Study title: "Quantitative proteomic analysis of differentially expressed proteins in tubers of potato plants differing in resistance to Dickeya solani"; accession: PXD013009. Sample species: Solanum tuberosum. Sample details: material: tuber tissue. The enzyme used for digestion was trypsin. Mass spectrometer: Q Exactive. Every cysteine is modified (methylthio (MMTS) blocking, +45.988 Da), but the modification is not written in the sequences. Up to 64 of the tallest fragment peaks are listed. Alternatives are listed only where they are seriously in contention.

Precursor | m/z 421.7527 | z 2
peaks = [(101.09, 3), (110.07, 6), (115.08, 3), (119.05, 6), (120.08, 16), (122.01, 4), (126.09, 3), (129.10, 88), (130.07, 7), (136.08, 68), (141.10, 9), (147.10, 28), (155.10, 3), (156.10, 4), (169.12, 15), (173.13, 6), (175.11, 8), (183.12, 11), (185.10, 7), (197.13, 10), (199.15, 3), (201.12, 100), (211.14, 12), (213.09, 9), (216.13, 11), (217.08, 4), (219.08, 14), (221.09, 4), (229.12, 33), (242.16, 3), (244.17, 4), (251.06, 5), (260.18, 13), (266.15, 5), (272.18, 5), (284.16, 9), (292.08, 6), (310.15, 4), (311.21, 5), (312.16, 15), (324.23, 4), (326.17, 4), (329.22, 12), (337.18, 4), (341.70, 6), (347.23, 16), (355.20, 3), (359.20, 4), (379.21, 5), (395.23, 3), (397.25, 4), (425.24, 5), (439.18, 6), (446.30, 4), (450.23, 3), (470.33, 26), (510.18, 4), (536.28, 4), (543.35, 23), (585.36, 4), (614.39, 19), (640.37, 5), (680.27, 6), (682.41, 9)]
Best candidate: DLAPVSLK [probable]
Mods: none
Molecular formula: C38H67N9O12
Calculated monoisotopic mass: 841.4909 Da
Mass error: -0.1 ppm
Explained intensity: 43%
Cleavages seen: 4 of 7
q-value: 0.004
Order taken from the database: D1-L2, S6-K8
Explained peaks: 201.12 is a2; 129.10 is y1-H2O; 229.12 is b2; 543.35 is y5; 614.39 is y6; 347.23 is y3; 329.22 is y3-H2O; 284.16 is internal PVS; 272.18 is y5^2; 266.15 is internal PVS-H2O; 397.25 is internal PVSL; 446.30 is y4; 355.20 is internal APVS